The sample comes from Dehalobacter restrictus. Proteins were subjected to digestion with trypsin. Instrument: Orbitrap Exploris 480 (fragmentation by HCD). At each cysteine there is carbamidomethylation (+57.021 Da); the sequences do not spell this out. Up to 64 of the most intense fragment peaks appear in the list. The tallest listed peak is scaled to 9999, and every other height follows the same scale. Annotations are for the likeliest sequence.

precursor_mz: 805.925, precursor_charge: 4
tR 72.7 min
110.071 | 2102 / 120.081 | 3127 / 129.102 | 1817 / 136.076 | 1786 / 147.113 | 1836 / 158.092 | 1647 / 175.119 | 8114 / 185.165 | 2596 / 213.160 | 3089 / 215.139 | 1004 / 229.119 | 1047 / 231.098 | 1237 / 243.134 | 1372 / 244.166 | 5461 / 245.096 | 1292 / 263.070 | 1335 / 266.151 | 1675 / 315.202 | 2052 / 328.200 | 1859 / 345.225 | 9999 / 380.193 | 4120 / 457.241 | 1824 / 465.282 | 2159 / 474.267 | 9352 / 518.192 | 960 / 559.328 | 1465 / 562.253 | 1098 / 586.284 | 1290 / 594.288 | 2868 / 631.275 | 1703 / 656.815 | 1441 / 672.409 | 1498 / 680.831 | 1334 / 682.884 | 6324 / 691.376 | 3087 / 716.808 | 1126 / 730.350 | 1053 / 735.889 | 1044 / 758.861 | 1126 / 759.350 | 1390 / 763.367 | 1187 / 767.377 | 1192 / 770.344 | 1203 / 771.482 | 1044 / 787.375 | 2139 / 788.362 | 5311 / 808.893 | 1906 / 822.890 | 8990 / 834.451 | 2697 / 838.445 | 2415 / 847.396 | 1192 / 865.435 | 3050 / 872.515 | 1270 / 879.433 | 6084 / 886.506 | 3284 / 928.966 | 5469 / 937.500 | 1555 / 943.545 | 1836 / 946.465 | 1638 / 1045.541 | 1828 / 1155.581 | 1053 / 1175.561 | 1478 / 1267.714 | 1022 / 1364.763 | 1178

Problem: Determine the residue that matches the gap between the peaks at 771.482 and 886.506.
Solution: The residue mass of aspartate (D) is 115.027, which matches the gap of 115.024.

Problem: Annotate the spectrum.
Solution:
- y1 +K, 147.113
- y2 +P, 244.166
- y3 +A, 315.202
- y5 +MI, 559.328
- y6 +I, 672.409
- y7 +V, 771.482
- y8 +D, 886.506
- y12, 1267.714
- y13 +P, 1364.763
- y13 2+, 682.884
- b2 +VL, 213.160
- b10, 1175.561
- b11 2+ +H, 656.815
- b12 2+ +F, 730.350
- b13 2+ +G, 758.861
- b14 2+ +Q, 822.890
- b15 2+ +I, 879.433
- b16 2+ +V, 928.966
- y1-H2O, 129.102
- a2, 185.165
- internal-PPA, 266.151
- internal-PPAN, 380.193
- internal-PPANVD, 594.288
- H immonium, 110.071
- F immonium, 120.081

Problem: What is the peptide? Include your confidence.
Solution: VLCFSHGFNIHFGQIVPPANVDVIMIAPK, 99%